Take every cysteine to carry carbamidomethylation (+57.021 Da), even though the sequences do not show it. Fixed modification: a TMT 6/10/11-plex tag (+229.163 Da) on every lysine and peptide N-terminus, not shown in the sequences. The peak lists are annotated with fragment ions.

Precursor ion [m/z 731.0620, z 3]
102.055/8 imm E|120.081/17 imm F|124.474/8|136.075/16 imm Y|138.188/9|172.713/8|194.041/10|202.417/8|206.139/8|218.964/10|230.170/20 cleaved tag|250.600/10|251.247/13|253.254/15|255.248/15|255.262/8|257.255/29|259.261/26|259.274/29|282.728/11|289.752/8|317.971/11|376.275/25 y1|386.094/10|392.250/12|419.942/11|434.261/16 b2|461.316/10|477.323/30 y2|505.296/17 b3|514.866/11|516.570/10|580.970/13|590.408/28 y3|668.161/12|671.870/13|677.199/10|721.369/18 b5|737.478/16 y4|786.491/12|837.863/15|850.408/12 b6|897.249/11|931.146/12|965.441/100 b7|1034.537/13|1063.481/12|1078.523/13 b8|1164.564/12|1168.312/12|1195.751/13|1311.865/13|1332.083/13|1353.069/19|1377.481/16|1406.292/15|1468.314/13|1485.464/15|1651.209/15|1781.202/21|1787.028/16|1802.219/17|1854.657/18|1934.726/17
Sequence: GFASEEDLVNYFLTK, very high
Modified residues: only the fixed ones
Elemental formula: C96[13C]8H157N19[15N]2O30
Mass error: +1.2 ppm
Matched intensity: 34%
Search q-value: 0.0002
From protein: ATP-binding cassette sub-family A member 2 (MGAL_10B086434, A0A8B6GCS2)
Residues: 629-643
Protein's organism: Mytilus galloprovincialis
Order not shown by the fragments: G1-F2, S4-E5, V9-Y11

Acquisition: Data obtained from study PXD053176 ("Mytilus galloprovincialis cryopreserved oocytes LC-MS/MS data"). The sample was taken from Mytilus galloprovincialis. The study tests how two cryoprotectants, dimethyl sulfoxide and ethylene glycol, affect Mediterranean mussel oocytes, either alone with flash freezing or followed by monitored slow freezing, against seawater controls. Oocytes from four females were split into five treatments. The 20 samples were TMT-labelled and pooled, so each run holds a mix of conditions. Experimental condition: material: oocytes; multiplexed conditions: seawater control, DMSO 1.5 M, ethylene glycol 1.5 M, each cryoprotectant with flash freezing or monitored slow freezing; fraction: 6. The peptides result from digestion with trypsin. Mass spectrometer used: LTQ Orbitrap Elite.